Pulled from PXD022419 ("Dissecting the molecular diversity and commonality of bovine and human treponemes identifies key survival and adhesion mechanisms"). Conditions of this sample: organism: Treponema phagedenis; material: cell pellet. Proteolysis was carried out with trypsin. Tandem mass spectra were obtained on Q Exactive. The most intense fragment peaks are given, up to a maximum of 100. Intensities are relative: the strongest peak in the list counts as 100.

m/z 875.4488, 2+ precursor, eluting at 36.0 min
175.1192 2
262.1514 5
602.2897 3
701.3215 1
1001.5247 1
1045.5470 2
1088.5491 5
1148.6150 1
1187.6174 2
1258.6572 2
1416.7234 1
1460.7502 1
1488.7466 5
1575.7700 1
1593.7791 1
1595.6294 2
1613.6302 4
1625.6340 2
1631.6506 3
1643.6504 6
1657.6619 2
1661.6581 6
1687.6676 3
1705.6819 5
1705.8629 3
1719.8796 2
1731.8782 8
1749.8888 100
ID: AGSTGTAVSFIRPNESR [about even, 60%]
Neutral mass: 1748.883 Da
What each peak is: p at 1749.89, y9-NH3 at 1088.55, y2 at 262.15, b15 at 1488.75, y5 at 602.29, y10-NH3 at 1187.62, y1 at 175.12, y11-NH3 at 1258.66, a15 at 1460.75, y13-NH3 at 1416.72, b12 at 1148.62, y8-NH3 at 1001.52, b16 at 1575.77